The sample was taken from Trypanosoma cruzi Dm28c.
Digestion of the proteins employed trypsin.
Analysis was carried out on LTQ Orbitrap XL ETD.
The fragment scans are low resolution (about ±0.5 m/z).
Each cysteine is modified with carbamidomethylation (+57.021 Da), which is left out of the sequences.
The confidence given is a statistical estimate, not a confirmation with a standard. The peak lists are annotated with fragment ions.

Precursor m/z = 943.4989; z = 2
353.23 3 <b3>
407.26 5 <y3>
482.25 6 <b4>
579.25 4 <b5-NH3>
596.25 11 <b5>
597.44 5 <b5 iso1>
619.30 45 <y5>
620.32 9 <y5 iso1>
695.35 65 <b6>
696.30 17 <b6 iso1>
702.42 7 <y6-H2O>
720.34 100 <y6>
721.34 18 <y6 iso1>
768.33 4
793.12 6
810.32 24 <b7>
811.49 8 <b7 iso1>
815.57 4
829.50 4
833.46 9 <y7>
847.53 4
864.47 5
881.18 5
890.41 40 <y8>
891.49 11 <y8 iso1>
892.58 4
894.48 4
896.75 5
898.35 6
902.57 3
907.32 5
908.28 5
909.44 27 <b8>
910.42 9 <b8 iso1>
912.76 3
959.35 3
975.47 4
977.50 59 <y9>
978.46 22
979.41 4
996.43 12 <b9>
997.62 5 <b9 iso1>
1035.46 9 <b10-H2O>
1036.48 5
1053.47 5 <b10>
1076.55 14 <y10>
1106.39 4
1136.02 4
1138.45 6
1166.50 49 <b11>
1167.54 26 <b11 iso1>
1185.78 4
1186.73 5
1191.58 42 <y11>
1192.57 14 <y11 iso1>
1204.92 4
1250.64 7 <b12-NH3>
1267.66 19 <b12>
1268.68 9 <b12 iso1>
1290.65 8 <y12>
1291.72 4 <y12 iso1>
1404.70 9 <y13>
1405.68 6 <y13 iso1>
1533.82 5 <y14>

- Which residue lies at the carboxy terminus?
  Lysine, written K.

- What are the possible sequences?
  [Delta:H(2)C(2)]-VNIENVDVSGITPDIFK
Probability: 0.85
Other contenders: none close

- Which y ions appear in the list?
  y3, y5, y6, y7, y8, y9, y10, y11, y12, y13 and y14.